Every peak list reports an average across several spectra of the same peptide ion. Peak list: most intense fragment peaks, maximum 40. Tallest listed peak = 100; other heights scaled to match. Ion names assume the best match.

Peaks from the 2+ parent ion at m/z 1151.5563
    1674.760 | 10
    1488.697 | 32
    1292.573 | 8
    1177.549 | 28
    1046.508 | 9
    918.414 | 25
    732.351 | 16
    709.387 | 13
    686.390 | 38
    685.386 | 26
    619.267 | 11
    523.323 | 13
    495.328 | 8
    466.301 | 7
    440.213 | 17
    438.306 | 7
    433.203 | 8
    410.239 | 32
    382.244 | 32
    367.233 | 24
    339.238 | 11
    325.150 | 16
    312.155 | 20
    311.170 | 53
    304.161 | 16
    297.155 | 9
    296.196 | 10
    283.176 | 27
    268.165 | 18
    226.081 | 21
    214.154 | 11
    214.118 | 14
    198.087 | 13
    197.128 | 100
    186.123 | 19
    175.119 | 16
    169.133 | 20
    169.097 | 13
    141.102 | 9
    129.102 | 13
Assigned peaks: 175.119 -> y(1), 304.161 -> y(2), 312.155 -> PVD internal, 433.203 -> y(3), 619.267 -> y(5), 732.351 -> y(6), 918.414 -> y(8), 1046.508 -> y(9), 1177.549 -> y(10), 1292.573 -> y(11), 1488.697 -> y(13), 1674.760 -> y(15)
Proposed peptides:
1. IM[Carbamidomethyl]NVLGEPVDMKGEIGEEER (prob. 80%)
2. [Carbamidomethyl]-IMNVLGEPVDMKGEIGEEER (prob. 20%)
Source protein: ATP synthase subunit beta (atpD, P0ABB4)

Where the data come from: Organism of origin: Escherichia coli. The fragments were produced by HCD.